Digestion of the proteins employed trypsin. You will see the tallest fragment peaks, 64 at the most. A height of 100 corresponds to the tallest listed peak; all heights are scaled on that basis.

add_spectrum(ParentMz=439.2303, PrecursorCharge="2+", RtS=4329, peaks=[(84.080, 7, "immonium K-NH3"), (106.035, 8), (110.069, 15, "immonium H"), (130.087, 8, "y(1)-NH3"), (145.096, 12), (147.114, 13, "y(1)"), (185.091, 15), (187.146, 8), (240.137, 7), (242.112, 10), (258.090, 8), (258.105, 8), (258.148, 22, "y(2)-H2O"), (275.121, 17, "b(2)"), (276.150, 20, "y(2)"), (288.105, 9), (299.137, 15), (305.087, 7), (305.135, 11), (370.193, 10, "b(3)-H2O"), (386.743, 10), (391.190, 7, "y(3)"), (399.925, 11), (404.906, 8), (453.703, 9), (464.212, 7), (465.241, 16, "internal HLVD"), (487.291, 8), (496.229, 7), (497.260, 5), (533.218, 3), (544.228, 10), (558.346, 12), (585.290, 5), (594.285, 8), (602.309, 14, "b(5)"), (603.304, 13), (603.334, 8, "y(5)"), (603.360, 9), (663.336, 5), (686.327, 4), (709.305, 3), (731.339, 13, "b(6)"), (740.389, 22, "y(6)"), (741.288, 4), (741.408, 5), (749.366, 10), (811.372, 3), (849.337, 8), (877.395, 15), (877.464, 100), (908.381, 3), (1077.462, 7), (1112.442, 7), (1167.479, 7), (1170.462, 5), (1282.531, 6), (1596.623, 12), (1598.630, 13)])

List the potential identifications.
{"HHLVDEK": "highly likely, 95%"}

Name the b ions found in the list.
b2, b5 and b6.